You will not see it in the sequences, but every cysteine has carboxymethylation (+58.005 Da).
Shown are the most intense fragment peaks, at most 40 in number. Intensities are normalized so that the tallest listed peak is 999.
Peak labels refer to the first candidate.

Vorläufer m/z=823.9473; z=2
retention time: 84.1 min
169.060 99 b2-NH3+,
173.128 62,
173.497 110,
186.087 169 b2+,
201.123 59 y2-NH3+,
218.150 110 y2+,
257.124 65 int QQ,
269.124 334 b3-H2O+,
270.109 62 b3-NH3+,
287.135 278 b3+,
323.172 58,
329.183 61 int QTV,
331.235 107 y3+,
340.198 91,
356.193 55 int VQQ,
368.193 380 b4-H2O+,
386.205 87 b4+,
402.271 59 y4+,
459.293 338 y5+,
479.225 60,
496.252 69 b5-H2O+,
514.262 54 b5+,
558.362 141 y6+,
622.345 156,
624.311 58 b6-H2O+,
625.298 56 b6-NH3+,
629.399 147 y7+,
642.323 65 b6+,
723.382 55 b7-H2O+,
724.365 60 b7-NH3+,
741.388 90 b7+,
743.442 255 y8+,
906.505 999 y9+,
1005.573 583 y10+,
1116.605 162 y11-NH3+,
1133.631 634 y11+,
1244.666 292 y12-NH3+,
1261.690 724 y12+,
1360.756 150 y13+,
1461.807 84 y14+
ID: GQTVQQVYNAVGALAK, very strong
Modifications: none | Mass error: +0.8 ppm | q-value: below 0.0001 | Measured neutral mass: 1645.880 Da | Order not fixed by the main ion series: G1-Q2, A15-K16

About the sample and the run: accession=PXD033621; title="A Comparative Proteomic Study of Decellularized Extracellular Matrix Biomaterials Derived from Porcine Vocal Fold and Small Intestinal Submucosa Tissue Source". Source organism: Sus scrofa. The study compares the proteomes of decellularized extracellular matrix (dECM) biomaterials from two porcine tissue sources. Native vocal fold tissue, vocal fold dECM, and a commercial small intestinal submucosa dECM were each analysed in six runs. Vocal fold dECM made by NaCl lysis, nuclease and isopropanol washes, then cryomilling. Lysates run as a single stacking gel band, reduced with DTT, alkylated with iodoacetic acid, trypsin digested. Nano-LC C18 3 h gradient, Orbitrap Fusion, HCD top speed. The sample: material: vocal fold; treatment: decellularized. Protein cleavage by trypsin. The peptides were measured on Orbitrap Fusion.